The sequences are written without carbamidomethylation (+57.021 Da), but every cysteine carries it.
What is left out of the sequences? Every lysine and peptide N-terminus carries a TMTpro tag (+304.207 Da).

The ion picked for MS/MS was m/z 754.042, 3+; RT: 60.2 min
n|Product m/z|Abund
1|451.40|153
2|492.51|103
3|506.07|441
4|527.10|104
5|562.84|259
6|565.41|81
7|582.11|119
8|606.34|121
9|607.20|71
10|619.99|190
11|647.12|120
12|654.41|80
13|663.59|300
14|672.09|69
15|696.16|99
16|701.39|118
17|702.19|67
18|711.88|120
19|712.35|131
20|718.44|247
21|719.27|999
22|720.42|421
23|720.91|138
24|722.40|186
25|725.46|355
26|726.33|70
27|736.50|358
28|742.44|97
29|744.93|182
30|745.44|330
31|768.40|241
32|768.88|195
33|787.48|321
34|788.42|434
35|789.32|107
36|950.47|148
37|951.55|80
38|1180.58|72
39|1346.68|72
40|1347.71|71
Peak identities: 451.40 = y(1) +K, 565.41 = y(2) +N, 725.46 = y(3) +C, 736.50 = b(4), 950.47 = b(6) +DV, 1180.58 = b(8) +TE, 711.88 = b(10)++ +NQ, 768.40 = b(11)++ +I, 718.44 = b(4)-H2O, 582.11 = b(8)-H2O++, 726.33 = y(3) iso1, 951.55 = b(6) iso1
Suggested sequence: DCVGDVTENQICNK (probable, 90%)
Chemical formula: C80[13C]14H156N22[15N]4O33S2; Calculated monoisotopic mass: 2259.1121 Da; Observed mass: 2259.104 Da; Order taken from the database: D1-G4, D5-V6, T7-E8, N9-Q10

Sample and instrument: Sample: Homo sapiens. The study examines changes in RNA-binding proteins in malignant pleural mesothelioma using orthogonal organic phase separation (OOPS). Interfaces (RNA-bound proteins) and inputs (total proteome) of three patient-derived mesothelioma cell lines and healthy primary control cells grown under standard conditions were TMT-multiplexed and analysed, with each deposited result covering all cell lines. Sample conditions: material: cultured cells; extract: OOPS interface (RNA-bound proteins); mixed conditions: mesothelioma patient-derived cell lines 7T, 8T, 13T and healthy primary control cells. The peptides result from digestion with trypsin. Recorded with CID fragmentation (instrument: Orbitrap Fusion Lumos). Expect fragment mass errors of up to 0.5 m/z.